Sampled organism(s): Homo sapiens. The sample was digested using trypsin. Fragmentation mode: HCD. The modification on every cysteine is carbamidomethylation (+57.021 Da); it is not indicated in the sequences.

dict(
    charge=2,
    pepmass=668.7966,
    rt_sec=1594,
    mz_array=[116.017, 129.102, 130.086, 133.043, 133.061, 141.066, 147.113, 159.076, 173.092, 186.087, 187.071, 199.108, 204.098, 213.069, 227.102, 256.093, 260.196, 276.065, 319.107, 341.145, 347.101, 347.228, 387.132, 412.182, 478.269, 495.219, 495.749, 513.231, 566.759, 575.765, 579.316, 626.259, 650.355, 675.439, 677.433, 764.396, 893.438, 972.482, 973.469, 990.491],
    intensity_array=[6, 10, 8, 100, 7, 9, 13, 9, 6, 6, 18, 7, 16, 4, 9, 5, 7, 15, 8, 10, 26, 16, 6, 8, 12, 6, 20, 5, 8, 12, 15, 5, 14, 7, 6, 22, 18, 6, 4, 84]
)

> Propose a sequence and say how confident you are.
ADCPENATMSLK
Probability: 99%

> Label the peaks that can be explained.
147.11 (y1), 260.20 (y2), 347.23 (y3), 478.27 (y4), 579.32 (y5), 650.36 (y6), 764.40 (y7), 893.44 (y8), 990.49 (y9), 495.75 (y9 2+), 575.77 (y10 2+), 187.07 (b2), 347.10 (b3), 129.10 (y1-H2O), 130.09 (y1-NH3), 972.48 (y9-H2O), 973.47 (y9-NH3), 566.76 (y10-H2O 2+), 159.08 (a2), 319.11 (a3), 173.09 (int AT), 186.09 (int NA), 199.11 (int PE-CO), 227.10 (int PE), 276.07 (int DC), 341.15 (int PEN), 387.13 (int CPE), 412.18 (int PENA), 513.23 (int PENAT), 133.04 (Imm-C(cam))